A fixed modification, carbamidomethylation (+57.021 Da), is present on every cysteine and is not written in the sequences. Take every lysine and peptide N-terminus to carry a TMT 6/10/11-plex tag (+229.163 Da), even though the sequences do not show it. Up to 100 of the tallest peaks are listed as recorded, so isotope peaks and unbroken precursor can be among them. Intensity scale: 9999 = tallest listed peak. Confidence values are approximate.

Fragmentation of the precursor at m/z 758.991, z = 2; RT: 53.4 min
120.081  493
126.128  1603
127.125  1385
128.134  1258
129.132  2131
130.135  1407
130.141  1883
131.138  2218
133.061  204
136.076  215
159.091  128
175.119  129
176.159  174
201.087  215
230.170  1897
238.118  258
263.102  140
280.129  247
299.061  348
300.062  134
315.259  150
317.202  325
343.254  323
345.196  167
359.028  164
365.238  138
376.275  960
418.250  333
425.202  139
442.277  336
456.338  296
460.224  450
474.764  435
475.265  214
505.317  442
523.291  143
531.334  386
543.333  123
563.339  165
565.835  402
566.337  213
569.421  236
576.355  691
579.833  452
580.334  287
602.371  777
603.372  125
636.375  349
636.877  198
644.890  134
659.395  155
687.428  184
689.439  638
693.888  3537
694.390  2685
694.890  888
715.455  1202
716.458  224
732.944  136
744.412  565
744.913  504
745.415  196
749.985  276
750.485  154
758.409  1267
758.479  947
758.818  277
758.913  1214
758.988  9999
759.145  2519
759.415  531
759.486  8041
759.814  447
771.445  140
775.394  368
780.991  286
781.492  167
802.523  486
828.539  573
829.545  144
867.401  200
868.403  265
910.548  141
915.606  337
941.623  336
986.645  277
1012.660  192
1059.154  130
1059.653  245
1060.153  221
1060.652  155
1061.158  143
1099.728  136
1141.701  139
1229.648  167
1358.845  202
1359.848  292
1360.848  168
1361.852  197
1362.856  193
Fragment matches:
y1+: 376.275
y2+: 505.317
y3+: 576.355
y4+: 689.439
y5+: 802.523
y6+: 915.606
y7+: 986.645
y8+: 1099.728
b1+: 317.202
b2+: 418.250
b3+: 531.334
b4+: 602.371
b5+: 715.455
b6+: 828.539
b7+: 941.623
b8+: 1012.660
b9+: 1141.701
p-H2O++: 749.985
p++: 758.988
intact tag: 230.170
tag reporter: 126.128
tag reporter: 127.125
tag reporter: 128.134
tag reporter: 129.132
tag reporter: 130.135
tag reporter: 130.141
tag reporter: 131.138
b4+ iso1: 603.372
b5+ iso1: 716.458
p-H2O++ iso1: 750.485
p++ iso1: 759.486
b6+ iso1: 829.545
Assignment: STLALLLAEK
Confidence in the match: very high
Other candidates: none found
Intensity explained: 59%
Stretches of unproven order: none

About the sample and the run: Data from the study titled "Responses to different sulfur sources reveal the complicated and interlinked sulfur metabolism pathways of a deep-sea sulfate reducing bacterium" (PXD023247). Sample organism: Oceanidesulfovibrio marinus. Sample details: run type: fraction series; strain: CS1; material: cells. Proteins were digested with trypsin. Fragmentation by HCD; spectra measured on Q Exactive Plus.